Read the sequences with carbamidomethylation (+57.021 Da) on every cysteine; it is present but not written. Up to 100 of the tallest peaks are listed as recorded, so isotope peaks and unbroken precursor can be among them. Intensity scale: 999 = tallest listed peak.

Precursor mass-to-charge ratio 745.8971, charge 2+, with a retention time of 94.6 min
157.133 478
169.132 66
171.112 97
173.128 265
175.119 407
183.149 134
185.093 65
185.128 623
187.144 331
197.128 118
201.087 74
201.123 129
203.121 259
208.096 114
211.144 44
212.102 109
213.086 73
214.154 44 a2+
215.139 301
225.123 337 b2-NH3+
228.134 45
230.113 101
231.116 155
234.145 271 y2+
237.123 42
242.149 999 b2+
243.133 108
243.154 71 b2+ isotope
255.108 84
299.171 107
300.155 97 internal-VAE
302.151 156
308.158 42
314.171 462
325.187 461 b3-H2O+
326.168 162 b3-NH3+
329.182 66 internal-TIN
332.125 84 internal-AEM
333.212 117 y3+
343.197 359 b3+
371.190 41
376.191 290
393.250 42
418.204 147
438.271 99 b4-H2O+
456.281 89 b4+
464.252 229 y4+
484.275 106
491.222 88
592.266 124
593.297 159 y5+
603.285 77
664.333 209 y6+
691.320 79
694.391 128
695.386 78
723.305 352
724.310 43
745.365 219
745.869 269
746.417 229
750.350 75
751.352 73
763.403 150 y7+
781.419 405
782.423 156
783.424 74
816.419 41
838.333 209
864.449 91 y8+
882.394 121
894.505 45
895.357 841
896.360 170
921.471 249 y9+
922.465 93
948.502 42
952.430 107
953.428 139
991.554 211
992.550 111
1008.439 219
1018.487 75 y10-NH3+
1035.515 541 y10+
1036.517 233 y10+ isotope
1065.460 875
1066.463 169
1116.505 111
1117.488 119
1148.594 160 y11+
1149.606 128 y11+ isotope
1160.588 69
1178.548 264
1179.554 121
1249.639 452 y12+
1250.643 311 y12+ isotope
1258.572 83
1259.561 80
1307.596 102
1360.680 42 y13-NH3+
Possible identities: {"LQTINGTVAEMVSK": "very high"}
Formula: C63H111N17O22S | Share of listed intensity explained: 34% | Protein match: Transcriptional regulator, GntR family (SPO3621, Q5LME2) | Measured neutral mass: 1489.780 Da | Residues the ladder does not order: L1-Q2, S13-K14
Further peaks fit a co-eluting peptide: ALELGLGDMTDSNR, 2+, precursor 746.36. Ions: y1+ (175.119) | b2+ (185.128) | b3+ (314.171) | y3+ (376.191) | b5+ (484.275) | y4+ (491.222) | y5+ (592.266) | y6+ (723.305) | y7+ (838.333) | y8+ (895.357) | y9+ (1008.439) | y10+ (1065.460) | y11+ (1178.548) | y12+ (1307.596)

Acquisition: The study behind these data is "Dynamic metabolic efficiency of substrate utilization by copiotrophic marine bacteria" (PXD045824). Species in the dataset: Alteromonas macleodii and Ruegeria pomeroyi DSS-3. Sample details: strain: DSS-3; material: cells; medium: acetate. Proteins were proteolysed with trypsin. Tandem mass spectra were obtained on Orbitrap Fusion.